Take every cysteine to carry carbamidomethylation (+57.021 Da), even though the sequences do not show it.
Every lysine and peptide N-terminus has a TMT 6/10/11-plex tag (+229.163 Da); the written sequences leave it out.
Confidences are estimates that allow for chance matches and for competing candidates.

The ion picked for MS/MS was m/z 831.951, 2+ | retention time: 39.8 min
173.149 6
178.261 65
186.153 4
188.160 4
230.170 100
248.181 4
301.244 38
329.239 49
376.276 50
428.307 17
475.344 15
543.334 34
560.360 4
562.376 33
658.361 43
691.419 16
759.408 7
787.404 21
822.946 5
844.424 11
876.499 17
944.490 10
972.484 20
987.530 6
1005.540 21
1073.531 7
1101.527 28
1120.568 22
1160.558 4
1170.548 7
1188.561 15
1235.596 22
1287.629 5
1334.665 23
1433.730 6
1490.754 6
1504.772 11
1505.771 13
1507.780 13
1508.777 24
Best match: VVDDEGQESVK
Posterior probability: 99%
Mods: only the fixed ones; Molecular formula: C65[13C]8H121N15[15N]2O26; Share of listed intensity explained: 80%; Bonds covered: 10 of 10; Order taken from the database: none
Identified fragments:
  376.28 y1+
  475.34 y2+
  562.38 y3+
  691.42 y4+
  876.50 y6+
  1005.54 y7+
  1120.57 y8+
  1235.60 y9+
  1334.67 y10+
  329.24 b1+
  428.31 b2+
  543.33 b3+
  658.36 b4+
  787.40 b5+
  844.42 b6+
  972.48 b7+
  1101.53 b8+
  1188.56 b9+
  1287.63 b10+
  987.53 y7-H2O+
  1170.55 b9-H2O+
  301.24 a1+
  759.41 a5+
  944.49 a7+
  1073.53 a8+
  1160.56 a9+
  822.95 prec-H2O++
  230.17 tag ion

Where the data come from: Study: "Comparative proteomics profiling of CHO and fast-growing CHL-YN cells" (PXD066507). Biological source: Cricetulus griseus. Recorded for this sample: tmt channels: CHO-K1-IgG cells, CHL-YN-IgG cells, lung tissue (triplicates); fraction: 23. The proteins underwent trypsin digestion. Instrument: Orbitrap Fusion Lumos (fragmentation by HCD).